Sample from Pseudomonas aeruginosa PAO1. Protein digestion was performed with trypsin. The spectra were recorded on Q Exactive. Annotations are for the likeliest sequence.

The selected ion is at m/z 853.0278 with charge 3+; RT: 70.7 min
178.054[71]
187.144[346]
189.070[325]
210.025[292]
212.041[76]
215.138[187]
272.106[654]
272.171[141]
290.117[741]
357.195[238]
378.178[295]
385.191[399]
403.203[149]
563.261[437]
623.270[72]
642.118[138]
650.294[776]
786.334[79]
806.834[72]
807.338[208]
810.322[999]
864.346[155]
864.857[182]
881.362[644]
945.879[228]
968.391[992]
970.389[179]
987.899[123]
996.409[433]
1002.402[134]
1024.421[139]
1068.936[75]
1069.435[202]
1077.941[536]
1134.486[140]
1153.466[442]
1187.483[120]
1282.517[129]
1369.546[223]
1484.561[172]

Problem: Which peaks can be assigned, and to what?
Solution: y3 +C(+57.02)AK at 378.178 | y5 +GQ at 563.261 | y6 +S at 650.294 | y7 +C(+57.02) at 810.322 | y8 +A at 881.362 | y9 +S at 968.391 | y11 +GQ at 1153.466 | y12 +E at 1282.517 | y13 +S at 1369.546 | y14 +D at 1484.561 | y15++ +K at 806.834 | y16++ +D at 864.346 | y17++ +Y at 945.879 | y18++ +T at 996.409 | y19++ +Y at 1077.941 | y20++ +L at 1134.486 | b2 +GM at 189.070 | b3 +T at 290.117 | b4 +L at 403.203 | y18-NH3++ at 987.899 | y19-H2O++ at 1068.936 | y19-NH3++ at 1069.435 | b3-H2O at 272.106 | b4-H2O at 385.191 | b14-H2O++ at 786.334 | int(TL-CO) at 187.144 | int(TL) at 215.138

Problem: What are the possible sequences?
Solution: GMTLYTYDKDSEGQSAC(+57.02)SGQC(+57.02)AK [high]